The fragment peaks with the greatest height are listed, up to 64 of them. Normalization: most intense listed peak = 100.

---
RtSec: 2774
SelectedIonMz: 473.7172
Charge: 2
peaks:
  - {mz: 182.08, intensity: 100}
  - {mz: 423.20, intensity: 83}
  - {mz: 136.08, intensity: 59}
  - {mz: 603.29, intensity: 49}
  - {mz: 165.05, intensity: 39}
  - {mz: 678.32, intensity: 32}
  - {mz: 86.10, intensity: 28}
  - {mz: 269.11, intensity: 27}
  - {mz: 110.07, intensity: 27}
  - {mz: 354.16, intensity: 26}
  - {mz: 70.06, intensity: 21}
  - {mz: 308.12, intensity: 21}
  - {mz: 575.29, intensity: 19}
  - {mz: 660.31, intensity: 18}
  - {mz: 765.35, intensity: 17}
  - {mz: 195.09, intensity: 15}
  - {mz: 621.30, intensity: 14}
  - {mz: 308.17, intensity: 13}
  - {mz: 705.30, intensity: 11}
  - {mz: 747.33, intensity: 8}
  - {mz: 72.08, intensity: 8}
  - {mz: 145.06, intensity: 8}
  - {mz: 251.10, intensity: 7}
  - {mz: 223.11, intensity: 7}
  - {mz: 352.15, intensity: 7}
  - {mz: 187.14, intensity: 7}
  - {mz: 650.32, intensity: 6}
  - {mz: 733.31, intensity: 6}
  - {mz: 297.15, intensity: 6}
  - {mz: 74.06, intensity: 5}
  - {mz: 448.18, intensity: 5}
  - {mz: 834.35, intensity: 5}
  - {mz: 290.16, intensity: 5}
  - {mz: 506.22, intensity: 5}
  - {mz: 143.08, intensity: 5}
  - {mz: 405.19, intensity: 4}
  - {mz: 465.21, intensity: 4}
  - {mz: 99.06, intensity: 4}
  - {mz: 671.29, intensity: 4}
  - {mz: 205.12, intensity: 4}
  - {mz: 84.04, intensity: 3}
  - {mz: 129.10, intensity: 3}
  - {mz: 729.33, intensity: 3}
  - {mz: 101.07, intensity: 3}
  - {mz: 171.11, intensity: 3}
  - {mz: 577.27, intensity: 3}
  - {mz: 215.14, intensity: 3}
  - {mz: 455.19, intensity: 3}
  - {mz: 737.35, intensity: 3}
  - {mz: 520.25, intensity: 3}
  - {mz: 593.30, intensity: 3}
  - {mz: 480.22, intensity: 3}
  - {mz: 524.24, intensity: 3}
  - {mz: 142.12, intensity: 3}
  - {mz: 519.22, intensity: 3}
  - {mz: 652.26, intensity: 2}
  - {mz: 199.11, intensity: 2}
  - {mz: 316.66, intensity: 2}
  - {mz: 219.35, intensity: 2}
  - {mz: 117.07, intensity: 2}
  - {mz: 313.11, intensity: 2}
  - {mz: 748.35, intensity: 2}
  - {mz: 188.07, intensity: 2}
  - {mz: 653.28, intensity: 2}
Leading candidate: HGIDPTGSY
Reliability: almost certain, 99%
Modifications: none
Precursor error: +0.7 ppm
Matched intensity: 73%
Cleavages seen: 7 of 8
Neutral mass: 945.420 Da
Stretches of unproven order: H1-G2
Fragment annotation:
ion	m/z
immonium P	70.06
immonium T	74.06
immonium L/I	86.10
immonium H	110.07
int GS-CO	117.07
immonium Y	136.08
int GS	145.06
int GI	171.11
y1	182.08
b2	195.09
int PT	199.11
y2-H2O	251.10
y2	269.11
b3-H2O	290.16
y3-H2O	308.12
b3	308.17
b4-H2O	405.19
b4	423.20
y5-H2O	506.22
b5	520.25
y5	524.24
a6	593.30
b6-H2O	603.29
b6	621.30
b7-H2O	660.31
b7	678.32
b8-H2O	747.33
b8	765.35

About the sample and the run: The sample was obtained from Homo sapiens. Sample conditions: extract: MHC class I immunoprecipitated peptides. Note that the peptides were measured with no protease digestion. MS used: orbitrap.